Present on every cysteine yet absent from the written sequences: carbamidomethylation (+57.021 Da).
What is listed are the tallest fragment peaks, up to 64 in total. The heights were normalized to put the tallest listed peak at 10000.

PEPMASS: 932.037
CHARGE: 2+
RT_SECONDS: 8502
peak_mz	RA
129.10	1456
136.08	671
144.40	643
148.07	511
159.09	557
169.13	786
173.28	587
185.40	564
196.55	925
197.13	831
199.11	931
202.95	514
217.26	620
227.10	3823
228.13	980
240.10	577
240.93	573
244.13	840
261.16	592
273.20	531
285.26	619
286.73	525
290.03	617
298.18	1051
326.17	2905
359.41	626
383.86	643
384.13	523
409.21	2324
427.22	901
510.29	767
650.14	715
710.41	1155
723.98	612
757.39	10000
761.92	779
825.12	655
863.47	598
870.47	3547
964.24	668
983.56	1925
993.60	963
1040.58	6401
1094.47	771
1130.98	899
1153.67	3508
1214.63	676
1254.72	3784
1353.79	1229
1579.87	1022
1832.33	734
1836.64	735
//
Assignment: LGLPEVTLGLLPAAAGSQR
ID confidence: 0.90
Alternative assignments: none in contention
Chemical formula: C83H143N23O25
Calculated monoisotopic mass: 1862.0625 Da
Bond coverage: 8 of 18
Protein match: Peroxisomal bifunctional enzyme (EHHADH, A0A671Z256)
Precursor neutral mass: 1862.059 Da
Fragment ions:
199.11  int PE-CO
227.10  int PE
326.17  int PEV
427.22  int PEVT
510.29  b5
710.41  b7
757.39  y8
870.47  y9
983.56  y10
993.60  b10
1040.58  y11
1153.67  y12
1254.72  y13
1353.79  y14
1579.87  y16

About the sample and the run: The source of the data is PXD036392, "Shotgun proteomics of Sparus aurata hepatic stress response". The biological material was derived from Sparus aurata. Experimental condition: material: liver; trial: overcrowding; time: 54 days. Protein cleavage by trypsin. The instrument in this experiment was Q Exactive.